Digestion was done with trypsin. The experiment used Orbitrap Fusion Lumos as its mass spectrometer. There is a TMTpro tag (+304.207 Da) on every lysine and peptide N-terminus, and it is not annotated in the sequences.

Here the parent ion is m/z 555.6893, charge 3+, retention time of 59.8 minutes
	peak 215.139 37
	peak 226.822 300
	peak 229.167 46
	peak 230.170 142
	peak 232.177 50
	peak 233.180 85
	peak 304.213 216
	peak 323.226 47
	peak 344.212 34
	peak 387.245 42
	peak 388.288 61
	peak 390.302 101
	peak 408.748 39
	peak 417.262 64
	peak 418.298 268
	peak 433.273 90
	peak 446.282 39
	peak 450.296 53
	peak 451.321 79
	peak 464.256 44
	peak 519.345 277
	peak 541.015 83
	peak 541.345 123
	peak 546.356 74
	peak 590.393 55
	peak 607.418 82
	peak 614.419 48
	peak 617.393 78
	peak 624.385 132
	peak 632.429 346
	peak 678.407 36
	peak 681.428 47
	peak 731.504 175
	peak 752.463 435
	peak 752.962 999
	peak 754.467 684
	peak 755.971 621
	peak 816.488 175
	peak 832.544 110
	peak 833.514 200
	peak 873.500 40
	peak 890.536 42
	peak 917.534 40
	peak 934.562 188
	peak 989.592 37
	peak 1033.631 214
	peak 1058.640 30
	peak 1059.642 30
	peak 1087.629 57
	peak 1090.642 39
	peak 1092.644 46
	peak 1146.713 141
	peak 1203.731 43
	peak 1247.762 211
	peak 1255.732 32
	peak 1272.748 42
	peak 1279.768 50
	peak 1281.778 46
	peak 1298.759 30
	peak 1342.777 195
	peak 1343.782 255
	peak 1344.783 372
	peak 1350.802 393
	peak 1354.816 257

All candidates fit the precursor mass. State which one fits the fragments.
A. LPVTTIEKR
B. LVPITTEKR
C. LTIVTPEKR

C
The number of matched b and y ions is 7 for A, 7 for B and 15 for C.

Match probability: 0.99
Fragment annotation: 304.21 y2^2+, 390.30 a1, 408.75 y4-NH3^2+, 417.26 y4^2+, 418.30 b1, 519.35 b2, 590.39 y2-NH3, 607.42 y2, 614.42 b3-H2O, 624.39 y8^2+, 632.43 b3, 731.50 b4, 816.49 y4-NH3, 832.54 b5, 833.51 y4, 917.53 y5-NH3, 934.56 y5, 1033.63 y6, 1058.64 b7, 1059.64 b7 isotope, 1146.71 y7, 1247.76 y8